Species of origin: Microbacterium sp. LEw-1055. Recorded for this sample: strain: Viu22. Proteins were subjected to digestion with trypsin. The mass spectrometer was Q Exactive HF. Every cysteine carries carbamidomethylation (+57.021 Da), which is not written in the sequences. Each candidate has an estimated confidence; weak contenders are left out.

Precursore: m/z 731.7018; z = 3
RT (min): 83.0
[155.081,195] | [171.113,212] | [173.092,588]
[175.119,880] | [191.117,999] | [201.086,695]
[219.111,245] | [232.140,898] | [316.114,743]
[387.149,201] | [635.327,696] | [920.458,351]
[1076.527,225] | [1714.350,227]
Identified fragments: {"AV internal": 171.113, "a2": 173.092, "y1": 175.119, "FA-CO internal": 191.117, "b2": 201.086, "FA internal": 219.111, "b3": 316.114, "b4": 387.149, "y5": 635.327, "y8": 920.458, "y10": 1076.527}
Interpretation: AEDALAVFATQGVEGVPEHPR (0.90)
Elemental formula: C96H149N27O32 | Calculated monoisotopic mass: 2192.0862 Da | Precursor error: -1.2 ppm | Residues whose order the peaks leave open: A1-E2, L5-Q11, G12-V13, E14-V16, P17-P20